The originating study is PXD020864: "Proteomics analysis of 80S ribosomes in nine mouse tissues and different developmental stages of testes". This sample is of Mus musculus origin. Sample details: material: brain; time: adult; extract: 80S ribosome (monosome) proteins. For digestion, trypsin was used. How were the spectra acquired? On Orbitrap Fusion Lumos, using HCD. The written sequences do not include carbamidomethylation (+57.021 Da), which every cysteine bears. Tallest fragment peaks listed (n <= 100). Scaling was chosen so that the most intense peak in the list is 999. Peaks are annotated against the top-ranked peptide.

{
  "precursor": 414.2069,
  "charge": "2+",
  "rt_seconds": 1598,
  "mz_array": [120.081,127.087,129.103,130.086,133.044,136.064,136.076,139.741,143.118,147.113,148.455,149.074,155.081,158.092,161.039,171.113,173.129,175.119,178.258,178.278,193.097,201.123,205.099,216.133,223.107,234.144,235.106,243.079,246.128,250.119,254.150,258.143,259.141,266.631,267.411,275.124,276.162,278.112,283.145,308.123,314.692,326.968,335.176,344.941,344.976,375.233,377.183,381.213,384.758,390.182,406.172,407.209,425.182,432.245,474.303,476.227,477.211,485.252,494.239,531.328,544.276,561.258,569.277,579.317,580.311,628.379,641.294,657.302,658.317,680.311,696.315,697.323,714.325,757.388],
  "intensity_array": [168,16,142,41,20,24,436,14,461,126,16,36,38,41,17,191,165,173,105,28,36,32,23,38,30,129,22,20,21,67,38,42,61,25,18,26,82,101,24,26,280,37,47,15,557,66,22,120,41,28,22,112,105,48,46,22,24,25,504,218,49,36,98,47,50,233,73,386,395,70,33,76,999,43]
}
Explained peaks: 175.12 -> y1, 407.21 -> y3, 494.24 -> y4, 657.30 -> y5, 714.33 -> y6, 171.11 -> b2, 158.09 -> y1-NH3, 259.14 -> y2-NH3, 390.18 -> y3-NH3, 476.23 -> y4-H2O, 477.21 -> y4-NH3, 696.32 -> y6-H2O, 143.12 -> a2, 308.12 -> int GYS, 136.08 -> Imm-Y
Possible peptides: {"LGYSMTR": "confident, 99%"}
Modifications: none; Calculated mass: 826.4007 Da; Precursor error: -1.8 ppm; Cleavages seen: 5 of 6; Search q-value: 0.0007; Source protein: Tumor protein p63-regulated gene 1-like protein (Tprg1l, Q9DBS2); Organism: Mus musculus; Stretches of unproven order: M5-T6
Probably mixed in: AVNYFSK (2+), giving 147.11 -> y1, 234.14 -> y2, 381.21 -> y3, 544.28 -> y4, 658.32 -> y5, 757.39 -> y6